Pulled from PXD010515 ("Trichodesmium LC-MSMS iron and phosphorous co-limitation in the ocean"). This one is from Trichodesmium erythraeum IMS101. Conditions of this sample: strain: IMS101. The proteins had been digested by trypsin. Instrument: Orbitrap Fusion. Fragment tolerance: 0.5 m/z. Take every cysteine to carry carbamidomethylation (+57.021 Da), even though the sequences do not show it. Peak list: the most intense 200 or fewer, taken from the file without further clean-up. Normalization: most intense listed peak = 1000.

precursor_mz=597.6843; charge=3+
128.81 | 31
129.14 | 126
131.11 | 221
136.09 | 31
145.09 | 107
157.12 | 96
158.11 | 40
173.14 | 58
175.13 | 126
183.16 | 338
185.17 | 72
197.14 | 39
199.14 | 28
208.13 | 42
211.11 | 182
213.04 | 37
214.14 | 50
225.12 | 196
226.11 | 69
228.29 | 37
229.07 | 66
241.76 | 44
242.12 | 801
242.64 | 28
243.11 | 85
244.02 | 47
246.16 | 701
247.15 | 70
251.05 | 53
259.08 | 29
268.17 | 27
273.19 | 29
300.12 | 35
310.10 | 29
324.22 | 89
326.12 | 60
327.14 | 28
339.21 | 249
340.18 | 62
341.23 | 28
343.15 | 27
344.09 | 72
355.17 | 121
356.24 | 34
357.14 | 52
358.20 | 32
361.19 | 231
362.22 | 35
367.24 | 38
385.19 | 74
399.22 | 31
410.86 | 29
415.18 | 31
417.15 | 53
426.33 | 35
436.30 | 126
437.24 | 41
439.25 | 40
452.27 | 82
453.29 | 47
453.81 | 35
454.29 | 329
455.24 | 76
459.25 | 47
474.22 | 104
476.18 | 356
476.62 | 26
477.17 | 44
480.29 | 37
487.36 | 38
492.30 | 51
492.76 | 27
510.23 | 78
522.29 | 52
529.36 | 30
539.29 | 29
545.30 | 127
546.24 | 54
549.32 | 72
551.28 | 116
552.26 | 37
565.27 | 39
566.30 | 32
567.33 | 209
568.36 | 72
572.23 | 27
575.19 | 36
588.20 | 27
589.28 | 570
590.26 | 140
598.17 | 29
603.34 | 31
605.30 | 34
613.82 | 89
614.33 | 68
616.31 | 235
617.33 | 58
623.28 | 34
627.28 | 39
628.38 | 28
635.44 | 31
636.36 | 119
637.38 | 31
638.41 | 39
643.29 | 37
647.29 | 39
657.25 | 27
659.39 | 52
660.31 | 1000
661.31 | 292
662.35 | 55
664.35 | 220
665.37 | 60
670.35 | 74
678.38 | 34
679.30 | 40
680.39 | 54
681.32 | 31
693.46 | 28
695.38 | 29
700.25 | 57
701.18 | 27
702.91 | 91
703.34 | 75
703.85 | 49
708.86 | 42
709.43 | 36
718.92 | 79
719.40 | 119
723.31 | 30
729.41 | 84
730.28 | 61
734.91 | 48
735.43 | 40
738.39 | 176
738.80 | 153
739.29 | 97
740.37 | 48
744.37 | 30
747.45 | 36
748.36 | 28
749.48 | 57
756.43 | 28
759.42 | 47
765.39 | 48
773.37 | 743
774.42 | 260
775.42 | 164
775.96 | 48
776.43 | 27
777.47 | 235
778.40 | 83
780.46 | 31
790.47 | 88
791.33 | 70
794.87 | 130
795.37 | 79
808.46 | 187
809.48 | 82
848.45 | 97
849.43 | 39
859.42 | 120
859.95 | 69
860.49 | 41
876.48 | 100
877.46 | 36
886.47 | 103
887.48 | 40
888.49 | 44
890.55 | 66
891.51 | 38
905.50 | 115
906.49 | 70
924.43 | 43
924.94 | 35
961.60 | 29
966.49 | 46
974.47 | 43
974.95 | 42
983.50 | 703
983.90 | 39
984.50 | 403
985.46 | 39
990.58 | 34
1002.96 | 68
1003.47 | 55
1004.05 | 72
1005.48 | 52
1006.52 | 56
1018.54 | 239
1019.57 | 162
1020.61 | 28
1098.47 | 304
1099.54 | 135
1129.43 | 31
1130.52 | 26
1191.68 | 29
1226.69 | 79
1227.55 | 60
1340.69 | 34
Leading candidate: LQLPLKDPLLAIDDAR [very high]
Modifications: none; Molecular formula: C81H139N21O24; Precursor error: +0.5 ppm; Protein match: Patatin (Tery_1796, Q114L9); Position in protein: 291-306; Residues whose order the peaks leave open: L1-Q2
Peak annotations:
175.13: y1
246.16: y2
361.19: y3
476.18: y4
589.28: y5
660.31: y6
773.37: y7
886.47: y8
983.50: y9
1098.47: y10
1226.69: y11
613.82: y11++
719.40: y13++
242.12: b2
355.17: b3
452.27: b4
565.27: b5
693.46: b6
808.46: b7
905.50: b8
1018.54: b9
157.12: y1-H2O
225.12: b2-NH3
790.47: b7-H2O
214.14: a2
356.24: b3 iso1
362.22: y3 iso1
590.26: y5 iso1
661.31: y6 iso1
774.42: y7 iso1
809.48: b7 iso1
906.49: b8 iso1
1019.57: b9 iso1
1099.54: y10 iso1
1227.55: y11 iso1